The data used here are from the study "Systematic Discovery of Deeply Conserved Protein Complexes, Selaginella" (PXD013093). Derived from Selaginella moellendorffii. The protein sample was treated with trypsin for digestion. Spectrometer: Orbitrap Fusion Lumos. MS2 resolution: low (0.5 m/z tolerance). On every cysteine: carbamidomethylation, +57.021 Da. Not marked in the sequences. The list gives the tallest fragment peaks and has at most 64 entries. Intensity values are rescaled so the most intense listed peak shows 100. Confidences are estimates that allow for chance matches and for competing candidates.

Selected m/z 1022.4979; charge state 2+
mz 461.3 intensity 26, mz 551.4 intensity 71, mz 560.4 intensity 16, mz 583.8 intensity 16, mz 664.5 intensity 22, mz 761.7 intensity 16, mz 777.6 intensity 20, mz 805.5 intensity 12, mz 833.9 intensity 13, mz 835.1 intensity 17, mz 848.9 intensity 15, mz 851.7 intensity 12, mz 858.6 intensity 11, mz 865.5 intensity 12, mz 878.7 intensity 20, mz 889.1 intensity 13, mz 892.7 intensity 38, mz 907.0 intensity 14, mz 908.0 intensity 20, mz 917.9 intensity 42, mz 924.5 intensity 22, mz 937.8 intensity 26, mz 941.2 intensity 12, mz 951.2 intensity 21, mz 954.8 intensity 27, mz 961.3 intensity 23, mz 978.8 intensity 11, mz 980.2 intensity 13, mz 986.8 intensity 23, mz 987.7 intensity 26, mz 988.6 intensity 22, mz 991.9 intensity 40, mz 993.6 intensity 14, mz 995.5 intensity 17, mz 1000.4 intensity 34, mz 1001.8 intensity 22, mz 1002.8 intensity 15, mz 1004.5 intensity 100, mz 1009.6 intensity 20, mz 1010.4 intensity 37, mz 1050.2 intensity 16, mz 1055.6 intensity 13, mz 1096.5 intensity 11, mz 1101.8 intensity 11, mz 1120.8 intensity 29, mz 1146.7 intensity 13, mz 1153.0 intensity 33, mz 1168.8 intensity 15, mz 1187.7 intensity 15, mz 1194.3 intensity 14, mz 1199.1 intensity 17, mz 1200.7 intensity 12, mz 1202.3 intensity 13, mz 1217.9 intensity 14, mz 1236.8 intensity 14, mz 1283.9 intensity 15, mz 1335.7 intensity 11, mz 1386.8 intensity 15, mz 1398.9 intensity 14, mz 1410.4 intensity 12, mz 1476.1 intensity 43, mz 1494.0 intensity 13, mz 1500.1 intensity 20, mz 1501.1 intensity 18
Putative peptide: ETVSQTDYEVDLIGAFTR (confidence 99%)
PTMs: none
Error: +0.8 ppm
Share of listed intensity explained: 20%
Bond coverage: 8 of 17
Precursor neutral mass: 2042.981 Da
Order not shown by the fragments: E1-T6, G14-R18
Peak labels:
551.4	y5
664.5	y6
777.6	y7
892.7	y8
924.5	b8
991.9	y9
1120.8	y10
1283.9	y11
1398.9	y12